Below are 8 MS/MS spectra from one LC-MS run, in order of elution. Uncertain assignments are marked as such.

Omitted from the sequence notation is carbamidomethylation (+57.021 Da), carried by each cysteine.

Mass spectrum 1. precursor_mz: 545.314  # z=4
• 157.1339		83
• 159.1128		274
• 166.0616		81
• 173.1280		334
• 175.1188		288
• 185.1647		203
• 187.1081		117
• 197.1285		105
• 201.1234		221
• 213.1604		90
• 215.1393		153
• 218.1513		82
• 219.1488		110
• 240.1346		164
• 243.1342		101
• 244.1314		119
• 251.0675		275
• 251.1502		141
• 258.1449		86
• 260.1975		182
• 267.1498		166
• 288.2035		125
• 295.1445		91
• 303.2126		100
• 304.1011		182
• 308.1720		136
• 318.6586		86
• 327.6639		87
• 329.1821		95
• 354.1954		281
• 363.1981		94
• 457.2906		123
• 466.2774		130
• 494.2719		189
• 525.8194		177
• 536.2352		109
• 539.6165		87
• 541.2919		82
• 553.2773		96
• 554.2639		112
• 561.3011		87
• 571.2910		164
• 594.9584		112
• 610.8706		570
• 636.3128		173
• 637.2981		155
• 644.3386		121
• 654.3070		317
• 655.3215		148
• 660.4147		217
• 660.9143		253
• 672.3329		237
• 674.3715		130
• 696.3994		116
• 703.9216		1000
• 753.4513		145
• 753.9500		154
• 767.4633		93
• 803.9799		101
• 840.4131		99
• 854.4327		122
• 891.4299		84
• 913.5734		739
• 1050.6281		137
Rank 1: EKANGATVSVGIHPSKVEIIK via the M+1 peak
Confidence: 99%
Runners-up: none close
Monoisotopic mass: 2176.2216 Da; Explained intensity: 59%; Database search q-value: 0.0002
Ion assignments: 260.1975 = y2, 913.5734 = y8, 457.2906 = y8^2, 1050.6281 = y9, 525.8194 = y9^2, 610.8706 = y11^2, 660.4147 = y12^2, 703.9216 = y13^2, 753.4513 = y14^2, 803.9799 = y15^2, 258.1449 = b2, 329.1821 = b3, 571.2910 = b6, 672.3329 = b7, 240.1346 = b2-H2O, 553.2773 = b6-H2O, 554.2639 = b6-NH3, 327.6639 = b7-H2O^2, 840.4131 = b9-H2O, 644.3386 = a7, 159.1128 = int VS-CO, 173.1280 = int TV-CO, 187.1081 = int VS, 201.1234 = int TV, 215.1393 = int EI-CO, 243.1342 = int EI, 244.1314 = int SVG, 251.1502 = int IH, 308.1720 = int GIH, 660.9143 = y12^2 iso1, 753.9500 = y14^2 iso1

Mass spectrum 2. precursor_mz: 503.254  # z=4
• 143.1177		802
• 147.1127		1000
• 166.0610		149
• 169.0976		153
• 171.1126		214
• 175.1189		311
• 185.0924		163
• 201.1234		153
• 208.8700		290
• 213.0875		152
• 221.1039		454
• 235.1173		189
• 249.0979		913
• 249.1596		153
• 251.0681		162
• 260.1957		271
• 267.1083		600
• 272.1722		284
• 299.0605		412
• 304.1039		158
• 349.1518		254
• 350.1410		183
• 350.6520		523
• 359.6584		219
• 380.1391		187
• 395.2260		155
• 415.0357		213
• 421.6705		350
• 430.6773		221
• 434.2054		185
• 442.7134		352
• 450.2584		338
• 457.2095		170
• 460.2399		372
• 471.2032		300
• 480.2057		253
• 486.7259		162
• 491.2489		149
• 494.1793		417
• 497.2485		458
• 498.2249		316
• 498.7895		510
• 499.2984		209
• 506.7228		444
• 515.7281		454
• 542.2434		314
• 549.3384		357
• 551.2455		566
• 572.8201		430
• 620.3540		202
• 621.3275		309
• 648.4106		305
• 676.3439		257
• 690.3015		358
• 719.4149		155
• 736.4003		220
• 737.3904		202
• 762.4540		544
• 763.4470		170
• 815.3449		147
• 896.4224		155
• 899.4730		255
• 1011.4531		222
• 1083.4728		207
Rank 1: KDHADVSNQLYANYAIGK via the M+3 peak
Confidence: 40%
Runners-up: none close
Ion assignments: 147.1127 = y1, 736.4003 = y7, 899.4730 = y8, 434.2054 = b8^2, 498.2249 = b9^2

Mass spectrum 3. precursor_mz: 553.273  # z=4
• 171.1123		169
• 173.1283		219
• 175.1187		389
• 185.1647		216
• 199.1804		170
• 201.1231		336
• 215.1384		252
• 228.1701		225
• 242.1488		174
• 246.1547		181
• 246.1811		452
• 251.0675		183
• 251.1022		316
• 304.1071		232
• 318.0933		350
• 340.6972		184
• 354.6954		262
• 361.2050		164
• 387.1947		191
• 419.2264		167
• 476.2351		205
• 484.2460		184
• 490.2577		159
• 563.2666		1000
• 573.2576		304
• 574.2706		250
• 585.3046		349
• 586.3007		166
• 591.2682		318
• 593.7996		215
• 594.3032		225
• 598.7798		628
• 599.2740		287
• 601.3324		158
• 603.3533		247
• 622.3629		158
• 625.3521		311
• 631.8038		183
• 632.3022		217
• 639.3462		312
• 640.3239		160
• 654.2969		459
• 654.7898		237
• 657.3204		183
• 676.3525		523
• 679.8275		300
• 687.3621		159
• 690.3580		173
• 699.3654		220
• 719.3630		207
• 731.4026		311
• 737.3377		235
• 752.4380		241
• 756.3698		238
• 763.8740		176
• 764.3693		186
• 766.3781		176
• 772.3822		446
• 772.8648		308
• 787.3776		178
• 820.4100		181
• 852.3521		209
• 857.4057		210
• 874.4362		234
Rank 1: IIHNFM[+15.9949]IQGGDFTKGDGTGGK via the M+1 peak
Confidence: 90%
Runners-up: none close
Monoisotopic mass: 2208.0634 Da; Explained intensity: 23%; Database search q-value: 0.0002
Ion assignments: 419.2264 = y5, 591.2682 = y7, 719.3630 = y8, 820.4100 = y9, 484.2460 = y10^2, 598.7798 = y13^2, 625.3521 = b5, 772.3822 = b6, 573.2576 = y7-H2O, 654.2969 = y14-NH3^2, 857.4057 = y17-H2O^2, 737.3377 = b13-NH3^2, 199.1804 = a2

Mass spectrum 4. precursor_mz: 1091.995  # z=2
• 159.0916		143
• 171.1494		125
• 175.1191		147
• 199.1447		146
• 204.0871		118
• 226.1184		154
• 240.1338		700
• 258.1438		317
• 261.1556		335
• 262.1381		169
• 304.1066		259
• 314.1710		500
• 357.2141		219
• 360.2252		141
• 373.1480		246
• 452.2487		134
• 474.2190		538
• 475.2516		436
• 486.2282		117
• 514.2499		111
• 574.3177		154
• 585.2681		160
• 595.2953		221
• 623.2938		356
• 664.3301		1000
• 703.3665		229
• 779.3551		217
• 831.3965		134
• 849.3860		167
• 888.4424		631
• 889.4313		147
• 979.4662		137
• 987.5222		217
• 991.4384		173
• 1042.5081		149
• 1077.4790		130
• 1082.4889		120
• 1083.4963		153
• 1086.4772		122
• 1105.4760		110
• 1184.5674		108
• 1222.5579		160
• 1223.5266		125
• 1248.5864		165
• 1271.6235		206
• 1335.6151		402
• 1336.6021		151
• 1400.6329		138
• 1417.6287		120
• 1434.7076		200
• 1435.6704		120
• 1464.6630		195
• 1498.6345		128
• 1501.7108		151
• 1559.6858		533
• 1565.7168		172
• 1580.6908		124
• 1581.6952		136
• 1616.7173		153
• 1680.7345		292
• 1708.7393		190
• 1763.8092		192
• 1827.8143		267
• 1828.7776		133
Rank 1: GEWIHPEIDNPEYQPDDK via the M+1 peak
Confidence: 99%
Runners-up: none close
Monoisotopic mass: 2180.9651 Da; Explained intensity: 26%; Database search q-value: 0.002
Ion assignments: 262.1381 = y2, 474.2190 = y4, 991.4384 = y8, 1105.4760 = y9, 1559.6858 = y13, 373.1480 = b3, 486.2282 = b4, 623.2938 = b5, 849.3860 = b7, 1077.4790 = b9, 1417.6287 = b12, 1580.6908 = b13, 1708.7393 = b14, 1400.6329 = b12-NH3, 595.2953 = a5, 1082.4889 = parent-H2O^2, 159.0916 = imm W, 1581.6952 = b13 iso1

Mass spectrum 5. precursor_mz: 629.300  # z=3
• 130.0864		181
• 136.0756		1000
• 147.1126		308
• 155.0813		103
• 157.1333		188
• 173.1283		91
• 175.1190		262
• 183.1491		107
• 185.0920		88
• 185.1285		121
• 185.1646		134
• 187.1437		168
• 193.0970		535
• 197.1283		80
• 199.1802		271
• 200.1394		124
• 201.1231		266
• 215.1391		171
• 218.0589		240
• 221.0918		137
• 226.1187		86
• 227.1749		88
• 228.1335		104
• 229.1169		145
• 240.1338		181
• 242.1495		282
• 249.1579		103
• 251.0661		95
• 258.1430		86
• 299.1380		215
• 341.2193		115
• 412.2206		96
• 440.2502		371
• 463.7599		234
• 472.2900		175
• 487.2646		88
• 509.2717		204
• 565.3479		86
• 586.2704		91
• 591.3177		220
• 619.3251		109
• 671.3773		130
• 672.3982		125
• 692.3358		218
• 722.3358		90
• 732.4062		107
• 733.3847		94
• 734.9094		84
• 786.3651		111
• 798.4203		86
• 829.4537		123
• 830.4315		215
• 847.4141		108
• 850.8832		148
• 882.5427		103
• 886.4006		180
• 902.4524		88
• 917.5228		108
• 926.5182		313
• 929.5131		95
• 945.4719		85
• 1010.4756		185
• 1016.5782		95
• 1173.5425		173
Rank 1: IAEQAERYEDMVTAMK via the M+1 peak
Confidence: 90%
Runners-up: none close
Monoisotopic mass: 1883.8757 Da; Explained intensity: 22%; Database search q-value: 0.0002
Ion assignments: 147.1126 = y1, 722.3358 = y12^2, 786.3651 = y13^2, 850.8832 = y14^2, 886.4006 = y15^2, 185.1285 = b2, 798.4203 = b7, 130.0864 = y1-NH3, 157.1333 = a2, 136.0756 = imm Y

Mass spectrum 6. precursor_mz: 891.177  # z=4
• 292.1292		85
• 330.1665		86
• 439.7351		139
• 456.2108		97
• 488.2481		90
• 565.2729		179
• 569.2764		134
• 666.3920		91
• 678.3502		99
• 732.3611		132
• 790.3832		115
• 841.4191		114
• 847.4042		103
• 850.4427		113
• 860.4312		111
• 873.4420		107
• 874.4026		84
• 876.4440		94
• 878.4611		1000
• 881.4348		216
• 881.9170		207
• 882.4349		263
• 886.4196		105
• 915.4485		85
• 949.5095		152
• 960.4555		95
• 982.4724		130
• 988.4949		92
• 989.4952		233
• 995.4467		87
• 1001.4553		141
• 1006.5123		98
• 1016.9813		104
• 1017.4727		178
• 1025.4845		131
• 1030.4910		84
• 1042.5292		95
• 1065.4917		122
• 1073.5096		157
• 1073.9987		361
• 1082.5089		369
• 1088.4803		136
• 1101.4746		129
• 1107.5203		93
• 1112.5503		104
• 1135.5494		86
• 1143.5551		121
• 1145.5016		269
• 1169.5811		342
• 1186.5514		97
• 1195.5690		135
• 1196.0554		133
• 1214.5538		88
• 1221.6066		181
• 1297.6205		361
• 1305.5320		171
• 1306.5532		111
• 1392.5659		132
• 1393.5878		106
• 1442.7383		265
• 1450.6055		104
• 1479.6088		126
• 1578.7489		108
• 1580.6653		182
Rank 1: QIDNPNYKGEWIHPEIDNPEYQPDDKLYK via the M+3 peak
Confidence: 90%
Runners-up: none close
Monoisotopic mass: 3557.6739 Da; Explained intensity: 39%; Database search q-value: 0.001
Ion assignments: 666.3920 = y5, 878.4611 = y7, 439.7351 = y7^2, 1006.5123 = y8, 1169.5811 = y9, 982.4724 = y16^2, 1107.5203 = y18^2, 1030.4910 = b9, 1025.4845 = b17^2, 1082.5089 = b18^2, 1195.5690 = b20^2, 988.4949 = y8-H2O, 989.4952 = y8-NH3, 860.4312 = y14-H2O^2, 1578.7489 = b13-NH3, 1016.9813 = b17-NH3^2, 1073.5096 = b18-H2O^2, 1073.9987 = b18-NH3^2, 1186.5514 = b20-H2O^2, 456.2108 = int PDDK

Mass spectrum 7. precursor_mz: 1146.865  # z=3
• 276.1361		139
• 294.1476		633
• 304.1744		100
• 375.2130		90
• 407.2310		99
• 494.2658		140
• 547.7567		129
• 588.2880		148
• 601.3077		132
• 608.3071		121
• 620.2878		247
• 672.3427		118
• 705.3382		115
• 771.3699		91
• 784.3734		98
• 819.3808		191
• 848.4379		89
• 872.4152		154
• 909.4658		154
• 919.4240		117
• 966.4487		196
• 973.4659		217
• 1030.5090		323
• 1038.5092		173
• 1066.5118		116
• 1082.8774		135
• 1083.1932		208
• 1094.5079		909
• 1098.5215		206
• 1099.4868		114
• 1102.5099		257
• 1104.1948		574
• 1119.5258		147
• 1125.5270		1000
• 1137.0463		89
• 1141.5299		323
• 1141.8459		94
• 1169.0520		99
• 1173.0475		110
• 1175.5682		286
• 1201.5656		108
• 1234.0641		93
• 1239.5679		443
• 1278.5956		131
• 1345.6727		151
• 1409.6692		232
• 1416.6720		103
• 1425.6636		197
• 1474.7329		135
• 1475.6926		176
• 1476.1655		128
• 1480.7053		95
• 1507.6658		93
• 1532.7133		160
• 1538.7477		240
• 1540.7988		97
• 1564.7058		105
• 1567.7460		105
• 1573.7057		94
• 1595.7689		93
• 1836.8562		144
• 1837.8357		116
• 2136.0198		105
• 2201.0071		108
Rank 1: FRAPEAMFQPSFLGM[+31.9898]ESAGIHETTYNSIM[+15.9949]K
Confidence: 80%
Runners-up: none close
Ion assignments: 294.1476 = y2, 407.2310 = y3, 494.2658 = y4, 608.3071 = y5, 771.3699 = y6, 872.4152 = y7, 973.4659 = y8, 1102.5099 = y9, 1239.5679 = y10, 620.2878 = y10^2, 1480.7053 = y13, 1567.7460 = y14, 784.3734 = y14^2, 304.1744 = b2, 375.2130 = b3, 601.3077 = b5, 672.3427 = b6, 1175.5682 = b10, 588.2880 = b10^2, 1409.6692 = b12, 705.3382 = b12^2, 1169.0520 = b21^2, 276.1361 = y2-H2O, 909.4658 = y8-CH4SO, 1038.5092 = y9-CH4SO, 1345.6727 = y12-CH4SO, 1507.6658 = b27-H2O^2, 1564.7058 = b28-NH3^2, 1125.5270 = parent-CH4SO^3

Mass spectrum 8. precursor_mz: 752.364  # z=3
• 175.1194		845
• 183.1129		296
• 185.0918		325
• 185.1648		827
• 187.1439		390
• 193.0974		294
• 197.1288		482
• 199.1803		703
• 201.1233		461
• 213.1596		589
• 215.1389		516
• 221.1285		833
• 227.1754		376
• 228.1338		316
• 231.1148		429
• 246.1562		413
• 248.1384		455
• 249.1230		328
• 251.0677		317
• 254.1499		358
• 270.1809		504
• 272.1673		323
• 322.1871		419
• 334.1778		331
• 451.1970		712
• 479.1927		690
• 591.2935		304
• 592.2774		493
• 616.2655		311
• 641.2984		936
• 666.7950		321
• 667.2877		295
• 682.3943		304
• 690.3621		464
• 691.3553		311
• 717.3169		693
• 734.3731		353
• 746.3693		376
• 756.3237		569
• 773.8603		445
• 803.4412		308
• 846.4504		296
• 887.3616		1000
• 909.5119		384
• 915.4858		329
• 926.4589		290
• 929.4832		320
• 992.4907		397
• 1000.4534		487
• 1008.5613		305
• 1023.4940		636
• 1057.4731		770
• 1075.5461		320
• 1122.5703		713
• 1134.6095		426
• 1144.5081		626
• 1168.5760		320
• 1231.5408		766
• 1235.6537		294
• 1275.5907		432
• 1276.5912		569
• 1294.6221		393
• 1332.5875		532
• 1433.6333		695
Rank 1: QFGYLVITTSSGIMDHEEAR via the M+1 peak
Confidence: 99%
Runners-up: none close
Monoisotopic mass: 2253.0736 Da; Explained intensity: 51%; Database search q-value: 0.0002
Ion assignments: 175.1194 = y1, 246.1562 = y2, 641.2984 = y5, 756.3237 = y6, 887.3616 = y7, 1000.4534 = y8, 1057.4731 = y9, 1144.5081 = y10, 1231.5408 = y11, 616.2655 = y11^2, 1332.5875 = y12, 666.7950 = y12^2, 1433.6333 = y13, 717.3169 = y13^2, 773.8603 = y14^2, 479.1927 = b4-NH3, 591.2935 = b5-H2O, 592.2774 = b5-NH3, 690.3621 = b6-H2O, 691.3553 = b6-NH3, 803.4412 = b7-H2O, 248.1384 = a2, 185.1648 = int LV-CO, 187.1439 = int IT-CO, 197.1288 = int IT-H2O, 213.1596 = int LV, 215.1389 = int IT, 334.1778 = int GYL

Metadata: Taxon: Pocillopora acuta. Pools of 10 larvae extracted with TFA and neutralised with Tris, reduced (TCEP), alkylated (chloroacetamide), trypsin-digested and C18-desalted. NanoLC on CSH C18 with a 45 min gradient, Q Exactive HF, positive ESI, Top20 DDA. Sample details: material: whole larvae (pool of 10); time: stage 4 settler. Proteolysis was carried out with trypsin. Run on Q Exactive HF, fragmented with HCD.